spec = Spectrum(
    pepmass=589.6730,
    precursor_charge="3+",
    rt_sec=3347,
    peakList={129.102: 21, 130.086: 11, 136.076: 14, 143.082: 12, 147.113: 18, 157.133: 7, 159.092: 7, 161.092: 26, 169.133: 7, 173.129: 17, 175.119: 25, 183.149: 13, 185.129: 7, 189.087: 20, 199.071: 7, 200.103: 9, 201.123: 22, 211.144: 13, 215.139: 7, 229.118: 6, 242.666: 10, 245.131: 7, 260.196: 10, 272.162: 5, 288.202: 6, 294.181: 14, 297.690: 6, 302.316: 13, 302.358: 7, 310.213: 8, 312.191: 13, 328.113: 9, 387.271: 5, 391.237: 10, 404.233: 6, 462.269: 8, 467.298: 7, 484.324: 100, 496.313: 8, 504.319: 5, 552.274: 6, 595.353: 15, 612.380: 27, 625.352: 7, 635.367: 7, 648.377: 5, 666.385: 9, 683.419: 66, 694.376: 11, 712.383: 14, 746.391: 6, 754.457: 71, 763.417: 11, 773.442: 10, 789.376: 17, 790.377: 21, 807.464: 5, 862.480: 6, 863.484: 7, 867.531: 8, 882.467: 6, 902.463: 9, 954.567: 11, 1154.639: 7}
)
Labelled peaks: y1 +R = 175.119 | y2 +L = 288.202 | y3 +V = 387.271 | y4 +P = 484.324 | y4^2+ = 242.666 | y5 +Q = 612.380 | y6 +A = 683.419 | y7 +A = 754.457 | y8 +L = 867.531 | y9 +S = 954.567 | y11 +AE = 1154.639 | b2 +TS = 189.087 | y4-NH3 = 467.298 | b7-H2O = 666.385 | a2 = 161.092 | int. AA = 143.082 | int. LA-CO = 157.133 | int. SL-CO = 173.129 | int. PL-CO = 183.149 | int. LA = 185.129 | int. AQ = 200.103 | int. SL = 201.123 | int. PL = 211.144 | int. LT = 215.139 | int. SLA = 272.162 | int. PLT-H2O = 294.181 | int. PVL = 310.213 | int. PLT = 312.191 | int. PLTLA = 496.313 | int. PLTLAE = 625.352
Peptide matches: {"TSPLTLAESLAAQPVLR": "99%"}
PTMs: none
Formula: C78H135N21O25
Calculated mass: 1765.9938 Da
Error: +1.9 ppm
Share of listed intensity explained: 63%
Neutral mass: 1765.997 Da

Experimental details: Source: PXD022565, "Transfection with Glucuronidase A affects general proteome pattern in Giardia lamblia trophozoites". organism=Giardia duodenalis assemblage B. Experimental condition: strain: WBC6; material: trophozoites; genotype: wild type (untransfected); medium: modified TYI-S-33. The digestion used trypsin. Recorded with HCD fragmentation (instrument: Q Exactive HF).